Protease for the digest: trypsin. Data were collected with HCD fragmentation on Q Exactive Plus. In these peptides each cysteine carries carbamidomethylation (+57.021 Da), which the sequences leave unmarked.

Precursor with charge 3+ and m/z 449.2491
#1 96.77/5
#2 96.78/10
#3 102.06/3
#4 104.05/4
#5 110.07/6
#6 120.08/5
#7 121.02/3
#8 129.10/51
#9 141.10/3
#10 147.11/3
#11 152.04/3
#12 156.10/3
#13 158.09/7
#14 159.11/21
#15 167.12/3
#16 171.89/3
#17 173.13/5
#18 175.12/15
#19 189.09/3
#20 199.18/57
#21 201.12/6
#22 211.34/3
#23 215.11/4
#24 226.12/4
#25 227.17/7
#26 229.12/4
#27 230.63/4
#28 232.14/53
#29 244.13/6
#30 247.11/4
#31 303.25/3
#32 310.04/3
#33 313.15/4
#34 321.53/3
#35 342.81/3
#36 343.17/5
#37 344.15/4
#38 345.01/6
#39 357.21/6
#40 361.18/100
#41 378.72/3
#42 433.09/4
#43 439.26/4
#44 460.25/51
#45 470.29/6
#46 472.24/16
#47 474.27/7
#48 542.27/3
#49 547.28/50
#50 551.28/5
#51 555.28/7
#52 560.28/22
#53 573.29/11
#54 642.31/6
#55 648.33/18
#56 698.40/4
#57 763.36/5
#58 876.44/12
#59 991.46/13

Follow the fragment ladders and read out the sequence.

Precursor (3+) at m/z 449.2491: neutral mass 1344.725 Da.

y ions in order from the C-terminus, measured from water plus a proton (19.018):
y1 175.12: +156.10 = R
y2 232.14: +57.02 = G
y3 361.18: +129.04 = E
y4 460.25: +99.07 = V
y5 547.28: +87.03 = S
y6 648.33: +101.05 = T
y7 763.36: +115.03 = D
y8 876.44: +113.08 = L/I
y9 991.46: +115.02 = D
What is left from the last y ion to MH+: 354.27 = an unresolved gap

The b series is read from the N-terminus and starts from a proton (1.007):
b2 227.17: +226.16 = perhaps L/I + L/I
b4 470.29: +243.12 = a gap consistent with D + K, or G + W, or R + S
b6 698.40: +228.11 = a gap consistent with D + L/I, or E + V, or M + P

b 227.17 plus y 991.46 differs from the neutral mass plus two protons by 128.11 = K

Combined: <gap 226.16>KDLDTSVEGR. These steps give only the mass of each gap. Any L could be I.

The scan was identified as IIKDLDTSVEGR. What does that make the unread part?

226.16 Da is II, whose residues add up to 226.168.
Peptide mass: 1344.725 Da (calculated).

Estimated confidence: secure
What each peak is: 361.18 y3+; 199.18 a2+; 232.14 y2+; 460.25 y4+; 547.28 y5+; 560.28 y10++; 648.33 y6+; 472.24 KDLD internal; 175.12 y1+; 991.46 y9+; 876.44 y8+; 227.17 b2+; 158.09 y1-NH3+; 201.12 DL-CO internal; 470.29 b4+; 357.21 IKD internal; 244.13 KD internal; 763.36 y7+; 343.17 y3-H2O+; 551.28 y10-H2O++; 344.15 y3-NH3+; 698.40 b6+; 215.11 y2-NH3+; 230.63 y4++; 229.12 DL internal; 102.06 immonium E; 189.09 TS internal